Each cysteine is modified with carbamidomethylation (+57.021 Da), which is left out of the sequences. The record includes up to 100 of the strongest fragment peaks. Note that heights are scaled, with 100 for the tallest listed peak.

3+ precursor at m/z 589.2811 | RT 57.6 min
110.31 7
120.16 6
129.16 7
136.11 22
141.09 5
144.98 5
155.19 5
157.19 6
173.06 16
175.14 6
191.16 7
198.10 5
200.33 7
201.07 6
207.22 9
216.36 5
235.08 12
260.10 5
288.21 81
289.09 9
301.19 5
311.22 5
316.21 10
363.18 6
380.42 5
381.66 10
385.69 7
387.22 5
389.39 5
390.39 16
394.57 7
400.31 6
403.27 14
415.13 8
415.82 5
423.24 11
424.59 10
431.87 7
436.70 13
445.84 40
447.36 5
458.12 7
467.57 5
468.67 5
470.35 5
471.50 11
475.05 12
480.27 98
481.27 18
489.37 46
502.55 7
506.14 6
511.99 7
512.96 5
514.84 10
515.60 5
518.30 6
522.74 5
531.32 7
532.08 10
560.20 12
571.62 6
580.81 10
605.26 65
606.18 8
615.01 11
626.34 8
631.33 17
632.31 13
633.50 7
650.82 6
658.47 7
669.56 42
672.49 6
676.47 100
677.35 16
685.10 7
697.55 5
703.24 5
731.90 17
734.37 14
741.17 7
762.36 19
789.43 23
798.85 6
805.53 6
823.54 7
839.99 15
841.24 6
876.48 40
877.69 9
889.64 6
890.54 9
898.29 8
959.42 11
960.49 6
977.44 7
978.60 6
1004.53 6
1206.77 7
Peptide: [+43.0058]-ELHHAMQSLASDDLR
Est. probability: 0.85
Next best: anything else 0.15
Mods: carbamylation on the N-terminus
Mass error: +0.1 ppm
Bond coverage: 13 of 14
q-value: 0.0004
Species: Methylorubrum extorquens
Measured neutral mass: 1764.821 Da
Peak identities:
- 173.06: b1
- 175.14: y1
- 288.21: y2
- 316.21: b5(2+)
- 381.66: b6(2+)
- 403.27: y3
- 423.24: b3
- 436.70: b7-18(2+)
- 445.84: b7(2+)
- 480.27: b8-18(2+)
- 489.37: b8(2+)
- 518.30: y4
- 532.08: y14(3+)
- 560.20: b4
- 605.26: y5
- 606.18: y5 isotope
- 631.33: b5
- 672.49: y12(2+)
- 676.47: y6
- 677.35: y6 isotope
- 734.37: a6
- 762.36: b6
- 789.43: y7
- 876.48: y8
- 890.54: b7
- 959.42: b8-18
- 960.49: b8-18 isotope
- 977.44: b8
- 1004.53: y9

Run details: Biological source: Methylorubrum extorquens PA1. Sample details: strain: PA1; material: bacterial cells. The protease used was trypsin. Mass spectrometer: Orbitrap Fusion. Fragmentation method: HCD. The fragment scans are low resolution (about ±0.5 m/z).